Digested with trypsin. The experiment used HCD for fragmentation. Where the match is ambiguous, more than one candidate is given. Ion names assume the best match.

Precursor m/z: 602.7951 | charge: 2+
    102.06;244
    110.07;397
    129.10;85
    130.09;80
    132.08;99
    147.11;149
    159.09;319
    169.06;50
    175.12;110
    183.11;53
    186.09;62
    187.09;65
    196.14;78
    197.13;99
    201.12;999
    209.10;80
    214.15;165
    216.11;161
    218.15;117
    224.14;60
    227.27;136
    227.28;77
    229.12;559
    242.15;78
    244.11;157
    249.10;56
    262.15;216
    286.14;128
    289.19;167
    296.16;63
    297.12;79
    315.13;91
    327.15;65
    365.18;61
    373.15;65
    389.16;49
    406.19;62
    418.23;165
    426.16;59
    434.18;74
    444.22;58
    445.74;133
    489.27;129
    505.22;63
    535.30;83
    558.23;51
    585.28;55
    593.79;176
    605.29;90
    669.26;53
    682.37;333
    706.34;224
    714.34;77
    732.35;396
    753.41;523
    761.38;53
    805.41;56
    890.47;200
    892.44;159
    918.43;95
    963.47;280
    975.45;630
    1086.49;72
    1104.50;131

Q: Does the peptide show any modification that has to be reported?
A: Modifications to report: none.

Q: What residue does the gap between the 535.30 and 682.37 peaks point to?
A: Here the gap is 147.07, a match for phenylalanine (F) with its residue mass of 147.07.

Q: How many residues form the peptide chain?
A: A total of 10 residues.

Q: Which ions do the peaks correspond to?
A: y6 at 753.41; imm H at 110.07; y5 at 682.37; a1 at 102.06; y7 at 890.47; p-H2O²⁺ at 593.79; y7²⁺ at 445.74; y1 at 175.12; b3 at 315.13; y4 at 535.30; b3-H2O at 297.12; b4-H2O at 434.18; b5-H2O at 505.22; b2-H2O at 169.06

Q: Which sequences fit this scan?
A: EGQHAFVNFR, 99%
Apparently also in the isolation window: VEGWENAEAAK (2+, m/z 602.29): y1 at 147.11; y2 at 218.15; b2 at 229.12; b3 at 286.14; y3 at 289.19; y4 at 418.23; y5 at 489.27; y7 at 732.35; y8 at 918.43; y9 at 975.45; y10 at 1104.50